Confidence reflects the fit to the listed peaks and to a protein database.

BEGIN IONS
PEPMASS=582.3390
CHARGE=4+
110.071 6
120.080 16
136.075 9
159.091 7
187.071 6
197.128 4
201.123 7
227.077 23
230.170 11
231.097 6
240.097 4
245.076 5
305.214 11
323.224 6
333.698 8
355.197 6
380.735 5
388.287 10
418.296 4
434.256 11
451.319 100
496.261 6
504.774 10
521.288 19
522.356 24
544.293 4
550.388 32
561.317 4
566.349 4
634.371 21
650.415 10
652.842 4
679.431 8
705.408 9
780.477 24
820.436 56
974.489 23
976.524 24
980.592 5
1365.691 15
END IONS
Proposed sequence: (+304.21)-ESLADVGVTGLTVTEVK(+304.21), probability 99%
Modified residues: a TMTpro tag on the N-terminus and a TMTpro tag on K17
Elemental formula: C90[13C]14H178N20[15N]4O34
Theoretical neutral mass: 2325.3288 Da
Neutral mass: 2325.327 Da
Peak labels:
- int. AD, 187.071
- int. SL, 201.123
- int. TE, 231.097
- whole tag, 305.214
- b1, 434.256
- y1, 451.319
- b2, 521.288
- y2, 550.388
- b3, 634.371
- y3, 679.431
- b4, 705.408
- y4, 780.477
- b5, 820.436
- b7, 976.524
- y6, 980.592

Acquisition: Proteolysis: trypsin. Instrument used: Orbitrap Exploris 480. Peaks come from MaxQuant's processed lists, in which most multiply charged fragments are given as 1+.